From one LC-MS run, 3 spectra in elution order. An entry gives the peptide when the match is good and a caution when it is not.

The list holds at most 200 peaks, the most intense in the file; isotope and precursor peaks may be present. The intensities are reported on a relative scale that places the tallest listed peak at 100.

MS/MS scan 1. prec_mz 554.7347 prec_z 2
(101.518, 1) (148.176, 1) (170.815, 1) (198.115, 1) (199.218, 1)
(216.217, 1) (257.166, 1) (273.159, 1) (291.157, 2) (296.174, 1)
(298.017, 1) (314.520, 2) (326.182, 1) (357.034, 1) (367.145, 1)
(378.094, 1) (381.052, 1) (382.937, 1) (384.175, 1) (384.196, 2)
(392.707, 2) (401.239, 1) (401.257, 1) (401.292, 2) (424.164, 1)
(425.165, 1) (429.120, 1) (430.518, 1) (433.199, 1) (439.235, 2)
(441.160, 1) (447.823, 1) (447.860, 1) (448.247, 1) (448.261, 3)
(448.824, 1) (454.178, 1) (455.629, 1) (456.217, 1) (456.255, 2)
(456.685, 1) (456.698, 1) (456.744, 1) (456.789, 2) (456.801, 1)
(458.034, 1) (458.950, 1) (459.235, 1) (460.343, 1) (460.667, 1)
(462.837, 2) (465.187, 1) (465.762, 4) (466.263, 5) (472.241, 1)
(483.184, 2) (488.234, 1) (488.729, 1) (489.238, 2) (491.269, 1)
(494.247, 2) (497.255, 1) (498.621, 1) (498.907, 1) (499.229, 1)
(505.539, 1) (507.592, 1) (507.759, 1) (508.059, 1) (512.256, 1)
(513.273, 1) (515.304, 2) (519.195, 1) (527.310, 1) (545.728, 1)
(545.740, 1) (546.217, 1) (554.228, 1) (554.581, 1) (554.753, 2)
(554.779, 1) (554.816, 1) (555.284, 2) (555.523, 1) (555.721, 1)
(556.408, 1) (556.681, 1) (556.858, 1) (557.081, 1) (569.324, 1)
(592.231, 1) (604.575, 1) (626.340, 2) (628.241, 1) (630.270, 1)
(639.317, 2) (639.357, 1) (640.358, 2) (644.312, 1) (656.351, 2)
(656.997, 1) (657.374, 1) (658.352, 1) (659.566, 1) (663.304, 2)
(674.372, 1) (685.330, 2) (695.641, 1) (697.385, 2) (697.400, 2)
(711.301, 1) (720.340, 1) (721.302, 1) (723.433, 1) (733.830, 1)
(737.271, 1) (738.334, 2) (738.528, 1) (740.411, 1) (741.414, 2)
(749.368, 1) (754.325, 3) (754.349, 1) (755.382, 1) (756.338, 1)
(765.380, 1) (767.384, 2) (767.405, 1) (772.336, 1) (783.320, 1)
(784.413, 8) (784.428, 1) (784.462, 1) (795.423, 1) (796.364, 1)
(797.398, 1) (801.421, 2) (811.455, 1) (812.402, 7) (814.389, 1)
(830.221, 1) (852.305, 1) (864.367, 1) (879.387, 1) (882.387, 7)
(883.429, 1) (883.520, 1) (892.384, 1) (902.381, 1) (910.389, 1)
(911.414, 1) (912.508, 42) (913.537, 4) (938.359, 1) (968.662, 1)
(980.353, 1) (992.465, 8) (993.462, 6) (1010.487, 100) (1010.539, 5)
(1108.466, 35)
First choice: KQS[Phospho]WKGS[Phospho]K - probable
Modifications: phosphorylation on S3 and phosphorylation on S7; Monoisotopic mass: 1107.4515 Da; Explained intensity: 18%; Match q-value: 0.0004
Peaks accounted for: 257.166 -> b2, 273.159 -> y3-H3PO4, 326.182 -> b3-H3PO4, 401.257 -> y4-H3PO4, 424.164 -> b3, 499.229 -> y4, 512.256 -> b4-H3PO4, 545.728 -> p-H2O^2, 546.217 -> p-NH3^2, 592.231 -> b4-H2O, 640.358 -> b5-H3PO4, 697.385 -> b6-H3PO4, 721.302 -> b5-NH3, 738.334 -> b5, 754.325 -> y6-H3PO4, 852.305 -> y6, 864.367 -> b7-H3PO4, 882.387 -> y7-H3PO4, 980.353 -> y7, 1108.466 -> p

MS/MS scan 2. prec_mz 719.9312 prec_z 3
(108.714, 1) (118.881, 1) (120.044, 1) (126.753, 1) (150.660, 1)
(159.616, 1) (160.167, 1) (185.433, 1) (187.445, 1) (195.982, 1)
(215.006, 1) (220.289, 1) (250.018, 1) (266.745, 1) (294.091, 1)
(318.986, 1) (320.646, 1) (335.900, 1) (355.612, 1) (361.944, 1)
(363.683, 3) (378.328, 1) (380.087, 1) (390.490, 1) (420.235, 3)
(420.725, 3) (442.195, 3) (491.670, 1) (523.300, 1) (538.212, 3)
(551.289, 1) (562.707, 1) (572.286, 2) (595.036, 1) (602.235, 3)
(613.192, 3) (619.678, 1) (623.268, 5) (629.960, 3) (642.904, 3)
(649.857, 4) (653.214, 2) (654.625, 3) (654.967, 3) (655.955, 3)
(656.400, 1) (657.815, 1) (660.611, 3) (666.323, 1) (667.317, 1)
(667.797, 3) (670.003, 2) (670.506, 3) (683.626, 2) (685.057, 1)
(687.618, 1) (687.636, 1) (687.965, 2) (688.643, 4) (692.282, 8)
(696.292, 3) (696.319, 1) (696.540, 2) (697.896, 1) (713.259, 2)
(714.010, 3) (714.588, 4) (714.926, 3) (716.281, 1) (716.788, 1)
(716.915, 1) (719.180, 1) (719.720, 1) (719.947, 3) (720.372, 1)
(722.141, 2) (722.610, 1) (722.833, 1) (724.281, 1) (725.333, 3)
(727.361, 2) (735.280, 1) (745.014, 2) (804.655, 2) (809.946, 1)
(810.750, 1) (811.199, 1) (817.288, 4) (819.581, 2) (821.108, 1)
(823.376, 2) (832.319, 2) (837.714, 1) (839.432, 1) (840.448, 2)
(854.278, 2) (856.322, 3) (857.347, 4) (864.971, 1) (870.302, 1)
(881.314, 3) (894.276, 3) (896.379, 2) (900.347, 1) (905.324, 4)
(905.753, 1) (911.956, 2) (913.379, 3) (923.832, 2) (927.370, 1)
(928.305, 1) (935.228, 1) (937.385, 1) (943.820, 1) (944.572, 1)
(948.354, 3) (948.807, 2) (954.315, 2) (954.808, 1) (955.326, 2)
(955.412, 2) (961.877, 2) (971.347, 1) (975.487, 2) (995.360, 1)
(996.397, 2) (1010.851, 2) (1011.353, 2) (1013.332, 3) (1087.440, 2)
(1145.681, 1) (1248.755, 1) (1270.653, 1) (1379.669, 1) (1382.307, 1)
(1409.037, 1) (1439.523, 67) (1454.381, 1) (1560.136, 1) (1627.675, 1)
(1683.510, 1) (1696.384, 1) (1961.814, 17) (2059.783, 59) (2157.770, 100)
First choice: HIVSNDSSDS[Phospho]DDES[Phospho]HEPK - likely; or HIVSNDS[Phospho]SDSDDES[Phospho]HEPK - unlikely; or HIVSNDSS[Phospho]DSDDES[Phospho]HEPK - unlikely
Peaks accounted for for the leading candidate: 523.300 -> a5, 551.289 -> b5, 666.323 -> b6, 692.282 -> b13-H3PO4^2, 905.324 -> y16-H3PO4^2, 937.385 -> b9-H2O, 948.807 -> b16-H2O^2, 954.315 -> y16^2, 954.808 -> y16^2 M+1, 955.412 -> b9, 961.877 -> y17-H3PO4^2, 1010.851 -> y17^2, 1011.353 -> y17^2 M+1, 2157.770 -> p

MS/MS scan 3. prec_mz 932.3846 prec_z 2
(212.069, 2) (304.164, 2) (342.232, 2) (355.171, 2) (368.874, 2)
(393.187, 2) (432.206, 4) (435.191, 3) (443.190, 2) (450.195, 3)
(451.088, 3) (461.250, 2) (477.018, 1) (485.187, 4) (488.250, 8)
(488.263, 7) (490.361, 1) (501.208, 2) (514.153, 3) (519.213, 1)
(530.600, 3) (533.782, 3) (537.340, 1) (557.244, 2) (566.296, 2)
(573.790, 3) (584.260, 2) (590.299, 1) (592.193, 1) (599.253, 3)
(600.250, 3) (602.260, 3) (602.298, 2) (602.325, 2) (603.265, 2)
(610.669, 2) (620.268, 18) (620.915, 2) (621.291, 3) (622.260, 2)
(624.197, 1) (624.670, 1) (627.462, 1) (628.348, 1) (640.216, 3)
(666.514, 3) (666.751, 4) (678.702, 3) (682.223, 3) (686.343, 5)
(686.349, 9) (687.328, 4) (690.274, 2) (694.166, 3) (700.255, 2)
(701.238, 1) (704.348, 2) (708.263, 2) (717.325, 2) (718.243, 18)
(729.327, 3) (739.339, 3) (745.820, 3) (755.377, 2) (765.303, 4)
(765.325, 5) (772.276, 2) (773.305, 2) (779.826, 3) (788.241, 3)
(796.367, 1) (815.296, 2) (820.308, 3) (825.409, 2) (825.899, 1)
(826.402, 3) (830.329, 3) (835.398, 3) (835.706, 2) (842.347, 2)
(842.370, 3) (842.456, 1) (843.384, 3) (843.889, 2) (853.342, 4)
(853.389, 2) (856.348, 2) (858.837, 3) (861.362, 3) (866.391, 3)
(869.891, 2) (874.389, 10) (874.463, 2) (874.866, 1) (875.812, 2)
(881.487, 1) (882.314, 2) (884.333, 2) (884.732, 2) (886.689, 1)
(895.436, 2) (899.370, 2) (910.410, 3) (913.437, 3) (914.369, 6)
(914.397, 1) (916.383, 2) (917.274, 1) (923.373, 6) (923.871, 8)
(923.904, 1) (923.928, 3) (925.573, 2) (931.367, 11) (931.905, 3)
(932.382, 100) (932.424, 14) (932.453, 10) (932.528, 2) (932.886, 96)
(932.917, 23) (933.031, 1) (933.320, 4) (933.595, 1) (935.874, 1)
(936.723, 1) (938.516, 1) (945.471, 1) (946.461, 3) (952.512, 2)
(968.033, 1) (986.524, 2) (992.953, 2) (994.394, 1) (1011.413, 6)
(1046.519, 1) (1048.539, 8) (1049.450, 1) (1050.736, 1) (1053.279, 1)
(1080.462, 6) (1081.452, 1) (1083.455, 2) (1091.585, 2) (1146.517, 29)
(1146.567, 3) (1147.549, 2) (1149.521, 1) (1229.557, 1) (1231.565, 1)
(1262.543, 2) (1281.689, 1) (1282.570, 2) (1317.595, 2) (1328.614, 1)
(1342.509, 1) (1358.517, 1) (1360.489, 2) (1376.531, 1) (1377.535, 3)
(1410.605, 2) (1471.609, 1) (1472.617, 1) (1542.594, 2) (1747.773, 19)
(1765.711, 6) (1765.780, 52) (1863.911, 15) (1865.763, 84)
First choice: FGSTGS[Phospho]TPPVS[Phospho]PTPSER - possible; or FGSTGST[Phospho]PPVS[Phospho]PTPSER - unlikely; or FGS[Phospho]TGSTPPVS[Phospho]PTPSER - unlikely; or FGST[Phospho]GSTPPVS[Phospho]PTPSER - unlikely
Peaks accounted for for the leading candidate: 304.164 -> y2, 450.195 -> b5, 488.250 -> y4, 519.213 -> b6-H3PO4, 620.268 -> b7-H3PO4, 686.349 -> y6, 717.325 -> b8-H3PO4, 718.243 -> b7, 755.377 -> y7-H3PO4, 815.296 -> b8, 830.329 -> y15^2, 853.342 -> y7, 858.837 -> y16^2, 913.437 -> b10-H3PO4, 923.373 -> p-H2O^2, 923.871 -> p-NH3^2, 932.382 -> p^2, 1011.413 -> b10, 1048.539 -> y10-H3PO4, 1049.450 -> y9, 1146.517 -> y10, 1229.557 -> y11-H2O, 1358.517 -> b13-H2O, 1376.531 -> b13, 1471.609 -> y13, 1472.617 -> y13 M+1, 1542.594 -> b15-H2O

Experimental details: The sample was taken from Homo sapiens. Sample details: strain: HEK293T; material: cell lysate; extract: TiO2 phosphopeptide enrichment; genotype: GFP only (control). Proteolytic enzyme: trypsin.